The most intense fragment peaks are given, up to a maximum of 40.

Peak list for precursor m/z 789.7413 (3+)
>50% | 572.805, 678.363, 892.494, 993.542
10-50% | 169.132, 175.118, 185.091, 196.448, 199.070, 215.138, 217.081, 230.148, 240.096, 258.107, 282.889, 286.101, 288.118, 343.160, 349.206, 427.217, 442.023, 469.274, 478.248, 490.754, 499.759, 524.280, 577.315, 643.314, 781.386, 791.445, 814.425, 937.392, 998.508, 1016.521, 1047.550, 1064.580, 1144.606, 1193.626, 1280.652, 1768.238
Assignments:
y3+: 349.21
y4+: 478.25
y5+: 577.32
y6+: 678.36
y7+: 791.45
y8+: 892.49
y9+: 993.54
y10+: 1064.58
y11+: 1193.63
y12+: 1280.65
b8+: 814.43
b10+: 1016.52
y2-H2O+: 230.15
y10-NH3+: 1047.55
y10-NH3++: 524.28
b4-H2O+: 343.16
b10-H2O+: 998.51
b10-H2O++: 499.76
b13-H2O++: 643.31
internal SE-H2O: 199.07
internal TL: 215.14
internal SE: 217.08
internal ASE: 288.12
internal PVET: 427.22
Interpretation: GTTTKPVETTASEATTLTVETTK
Match confidence: 99%
Mods: none
Theoretical neutral mass: 2366.2064 Da
Error: -1.8 ppm
Backbone bonds with an ion: 12 of 22
Protein match: VWFD domain-containing protein (A0A671UB16)
Residues: 1334-1356
Residues whose order the peaks leave open: G1-E8, T21-K23

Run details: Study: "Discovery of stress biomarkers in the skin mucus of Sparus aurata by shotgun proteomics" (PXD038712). Source species: Sparus aurata. Sample details: material: skin mucus; treatment: repeated net-handling. Digestion protease: trypsin. What were the spectra measured on? Q Exactive.